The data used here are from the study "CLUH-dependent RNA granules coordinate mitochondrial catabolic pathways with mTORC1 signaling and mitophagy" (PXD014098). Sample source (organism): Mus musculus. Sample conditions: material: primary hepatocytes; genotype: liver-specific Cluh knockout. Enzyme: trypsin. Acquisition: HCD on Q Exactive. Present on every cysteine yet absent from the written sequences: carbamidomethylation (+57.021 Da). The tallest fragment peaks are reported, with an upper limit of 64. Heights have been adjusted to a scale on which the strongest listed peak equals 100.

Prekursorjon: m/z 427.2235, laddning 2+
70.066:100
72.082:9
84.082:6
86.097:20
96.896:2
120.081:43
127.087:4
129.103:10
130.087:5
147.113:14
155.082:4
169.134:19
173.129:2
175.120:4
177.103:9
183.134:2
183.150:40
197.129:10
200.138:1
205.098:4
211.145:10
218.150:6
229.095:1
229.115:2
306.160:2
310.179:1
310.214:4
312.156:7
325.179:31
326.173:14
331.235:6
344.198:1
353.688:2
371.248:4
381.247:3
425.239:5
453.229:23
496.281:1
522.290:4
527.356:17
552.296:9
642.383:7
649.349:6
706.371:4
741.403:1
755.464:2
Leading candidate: FGPVFMR (prob. 0.99)
PTMs: none
Elemental formula: C41H60N10O8S
Calculated mass: 852.4316 Da
Error: +1.0 ppm
Intensity explained: 59%
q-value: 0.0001
From protein: Pentatricopeptide repeat-containing protein 2, mitochondrial (Ptcd2, Q8R3K3)
Taxon: Mus musculus
Residues the ladder does not order: none
Peak identities:
mz,ion
70.066,imm. P
120.081,imm. F
325.179,y5(2+)
453.229,y3
169.134,internal PV-CO
197.129,internal PV
552.296,y4
72.082,imm. V
177.103,a2
649.349,y5
205.098,b2
175.120,y1
127.087,internal GP-CO
706.371,y6
155.082,internal GP
353.688,y6(2+)
306.160,y2
344.198,internal PVF